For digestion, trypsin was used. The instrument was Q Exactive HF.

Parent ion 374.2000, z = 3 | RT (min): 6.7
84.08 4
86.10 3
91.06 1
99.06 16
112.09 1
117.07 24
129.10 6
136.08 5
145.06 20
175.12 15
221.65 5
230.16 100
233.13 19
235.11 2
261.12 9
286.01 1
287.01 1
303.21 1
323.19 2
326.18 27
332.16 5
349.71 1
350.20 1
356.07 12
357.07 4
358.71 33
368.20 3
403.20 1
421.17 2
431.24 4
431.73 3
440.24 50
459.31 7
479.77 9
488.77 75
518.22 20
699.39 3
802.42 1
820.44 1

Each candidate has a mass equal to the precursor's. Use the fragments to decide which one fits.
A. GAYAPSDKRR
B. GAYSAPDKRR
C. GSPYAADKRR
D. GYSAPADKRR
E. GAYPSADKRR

Answer: C
Counting the matched b and y ions gives 3 for A, 3 for B, 8 for C, 4 for D and 4 for E.

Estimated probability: 99%
Annotation: 175.12 [y(1)], 459.31 [y(3)], 230.16 [y(3)^2+], 323.19 [y(5)^2+], 358.71 [y(6)^2+], 440.24 [y(7)^2+], 488.77 [y(8)^2+], 326.18 [y(8)^3+], 145.06 [b(2)], 221.65 [y(3)-NH3^2+], 699.39 [y(6)-NH3], 349.71 [y(6)-H2O^2+], 350.20 [y(6)-NH3^2+], 431.24 [y(7)-H2O^2+], 431.73 [y(7)-NH3^2+], 479.77 [y(8)-H2O^2+], 117.07 [a(2)], 368.20 [p-H2O^3+], 233.13 [internal-PY-CO], 235.11 [internal-YA], 261.12 [internal-PY], 332.16 [internal-PYA], 403.20 [internal-PYAA], 421.17 [internal-YAAD], 518.22 [internal-PYAAD], 84.08 [imm. K-NH3], 112.09 [imm. R-NH3], 136.08 [imm. Y]